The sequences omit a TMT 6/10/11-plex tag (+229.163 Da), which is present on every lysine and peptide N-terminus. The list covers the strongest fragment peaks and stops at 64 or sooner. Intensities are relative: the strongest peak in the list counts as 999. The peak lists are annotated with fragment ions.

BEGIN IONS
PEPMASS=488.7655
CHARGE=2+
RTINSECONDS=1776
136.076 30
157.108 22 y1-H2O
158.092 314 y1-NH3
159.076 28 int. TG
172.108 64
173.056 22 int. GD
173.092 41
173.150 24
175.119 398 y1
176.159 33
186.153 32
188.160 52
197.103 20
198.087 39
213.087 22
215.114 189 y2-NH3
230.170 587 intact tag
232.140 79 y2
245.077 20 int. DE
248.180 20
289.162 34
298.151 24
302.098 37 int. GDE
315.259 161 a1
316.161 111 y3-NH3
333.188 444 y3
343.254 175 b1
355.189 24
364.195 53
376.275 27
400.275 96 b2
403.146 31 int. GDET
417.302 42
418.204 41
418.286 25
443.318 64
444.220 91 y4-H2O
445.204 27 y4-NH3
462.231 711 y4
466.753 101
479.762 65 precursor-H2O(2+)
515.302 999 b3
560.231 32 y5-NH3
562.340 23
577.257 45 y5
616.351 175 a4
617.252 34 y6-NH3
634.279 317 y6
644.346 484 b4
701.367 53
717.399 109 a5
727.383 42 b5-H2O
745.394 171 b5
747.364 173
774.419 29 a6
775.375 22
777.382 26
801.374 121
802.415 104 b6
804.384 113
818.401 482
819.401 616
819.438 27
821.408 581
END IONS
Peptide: LGDETGR
Estimated confidence: 0.99
PTMs: only the fixed ones | Mass error: -2.4 ppm | Cleavages seen: 6 of 6 | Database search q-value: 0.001 | Precursor neutral mass: 975.516 Da | Residues whose order the peaks leave open: none

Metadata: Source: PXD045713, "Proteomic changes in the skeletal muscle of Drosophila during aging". Sample from Drosophila melanogaster. The sample: run type: fraction series; strain: w1118; material: thorax (skeletal muscle), male; mixed conditions: age 1 week and 8 weeks; fraction: 3. The proteins were cleaved with trypsin. Setup: Orbitrap Fusion, HCD.